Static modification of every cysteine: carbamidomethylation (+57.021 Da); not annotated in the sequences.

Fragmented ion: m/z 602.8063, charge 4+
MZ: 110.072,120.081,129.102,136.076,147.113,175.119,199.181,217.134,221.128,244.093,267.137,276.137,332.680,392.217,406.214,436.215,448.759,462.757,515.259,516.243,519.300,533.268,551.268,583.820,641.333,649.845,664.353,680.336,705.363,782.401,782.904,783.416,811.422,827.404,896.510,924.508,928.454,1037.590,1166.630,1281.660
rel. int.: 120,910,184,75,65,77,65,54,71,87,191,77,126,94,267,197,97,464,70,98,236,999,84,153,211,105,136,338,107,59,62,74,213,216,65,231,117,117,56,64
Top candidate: HRQELFLIEDQATFFPSSSR (0.99)
Modifications: none | Theoretical neutral mass: 2407.1921 Da | Mass error: +1.7 ppm
Annotated peaks: {"immonium H": 110.072, "immonium F": 120.081, "y1": 175.119, "DQ internal": 244.093, "y5++": 267.137, "b4++": 276.137, "b5++": 332.680, "b6++": 406.214, "y4": 436.215, "b7++": 462.757, "y5-H2O": 515.259, "y5-NH3": 516.243, "b8++": 519.300, "y5": 533.268, "b4": 551.268, "b9++": 583.820, "b10++": 641.333, "b5": 664.353, "y6": 680.336, "b11++": 705.363, "b13-H2O++": 782.401, "b13-H2O++ iso1": 782.904, "b6": 811.422, "y7": 827.404, "a7": 896.510, "b7": 924.508, "y8": 928.454, "b8": 1037.590, "b9": 1166.630, "b10": 1281.660}

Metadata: The sample: run type: standard. MS/MS fragmentation: HCD. Origin: chemical peptide synthesis.